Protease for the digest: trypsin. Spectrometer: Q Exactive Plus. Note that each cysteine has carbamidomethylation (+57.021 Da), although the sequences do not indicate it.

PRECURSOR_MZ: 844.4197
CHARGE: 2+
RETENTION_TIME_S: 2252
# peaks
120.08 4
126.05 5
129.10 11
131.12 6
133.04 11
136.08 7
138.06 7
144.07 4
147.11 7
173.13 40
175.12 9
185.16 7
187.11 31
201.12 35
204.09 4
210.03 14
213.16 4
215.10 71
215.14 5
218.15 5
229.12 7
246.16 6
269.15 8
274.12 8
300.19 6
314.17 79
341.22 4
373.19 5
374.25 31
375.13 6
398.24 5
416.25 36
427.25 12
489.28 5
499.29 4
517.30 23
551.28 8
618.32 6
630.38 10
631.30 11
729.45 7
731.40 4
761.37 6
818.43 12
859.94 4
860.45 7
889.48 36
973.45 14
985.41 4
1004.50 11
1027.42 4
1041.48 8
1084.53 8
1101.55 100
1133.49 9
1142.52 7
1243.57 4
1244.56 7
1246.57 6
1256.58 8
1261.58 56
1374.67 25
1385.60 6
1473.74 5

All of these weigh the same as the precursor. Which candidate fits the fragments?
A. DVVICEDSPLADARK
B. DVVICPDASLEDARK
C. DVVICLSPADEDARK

Option B. Totals of matched b and y ions: 13 for A, 17 for B and 14 for C.

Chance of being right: 0.99
Annotation: {"y10+": 1101.55, "b3+": 314.17, "b2+": 215.10, "y11+": 1261.58, "int. SL-CO": 173.13, "y8+": 889.48, "int. SL": 201.12, "a2+": 187.11, "y3+": 374.25, "y12+": 1374.67, "b4+": 427.25, "y7+": 818.43, "y11++": 631.30, "y9+": 1004.50, "immonium C(cam)": 133.04, "y1-H2O+": 129.10, "y10++": 551.28, "int. IC": 274.12, "y10-NH3+": 1084.53, "y11-NH3+": 1244.56, "y1+": 147.11, "int. VI-CO": 185.16, "y5+": 618.32, "y13+": 1473.74, "int. VIC": 373.19, "y4+": 489.28, "int. VI": 213.16, "y6+": 731.40, "y11-H2O+": 1243.57}